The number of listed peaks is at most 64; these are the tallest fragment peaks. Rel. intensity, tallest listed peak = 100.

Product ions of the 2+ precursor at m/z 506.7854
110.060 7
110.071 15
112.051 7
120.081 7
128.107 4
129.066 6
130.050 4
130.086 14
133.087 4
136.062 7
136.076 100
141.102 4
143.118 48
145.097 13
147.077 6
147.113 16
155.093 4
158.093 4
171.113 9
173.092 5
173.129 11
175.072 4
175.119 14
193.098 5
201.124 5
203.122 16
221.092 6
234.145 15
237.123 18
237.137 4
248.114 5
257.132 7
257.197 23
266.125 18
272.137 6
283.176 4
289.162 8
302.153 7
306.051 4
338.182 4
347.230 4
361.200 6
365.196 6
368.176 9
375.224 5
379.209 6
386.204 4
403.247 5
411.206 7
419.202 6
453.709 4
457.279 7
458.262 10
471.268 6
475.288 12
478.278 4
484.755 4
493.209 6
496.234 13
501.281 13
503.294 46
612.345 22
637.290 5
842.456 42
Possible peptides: {"AVMVHQLSK": "high, 99%"}
Modified residues: none | Elemental formula: C44H77N13O12S | Backbone bonds with an ion: 8 of 8 | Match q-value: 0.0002 | Protein's organism: Homo sapiens | Measured neutral mass: 1011.556 Da
Fragment assignments: 147.113 [y(1)] | 234.145 [y(2)] | 347.230 [y(3)] | 475.288 [y(4)] | 612.345 [y(5)] | 842.456 [y(7)] | 471.268 [y(8) 2+] | 171.113 [b(2)] | 302.153 [b(3)] | 130.086 [y(1)-NH3] | 457.279 [y(4)-H2O] | 458.262 [y(4)-NH3] | 143.118 [a(2)] | 365.196 [VHQ internal] | 368.176 [MVH internal] | 379.209 [HQL internal] | 478.278 [VHQL internal] | 496.234 [MVHQ internal] | 110.071 [immonium H]

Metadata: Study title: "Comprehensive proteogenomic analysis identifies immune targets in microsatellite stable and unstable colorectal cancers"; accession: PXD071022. The sample originates from Homo sapiens. Conditions of this sample: material: primary tumor tissue (colon); clinical group: gastrointestinal stromal tumor; extract: HLA class I peptides (W6/32 immunoprecipitation). Peptides analyzed as is, no protease digest. The instrument was Orbitrap Ascend.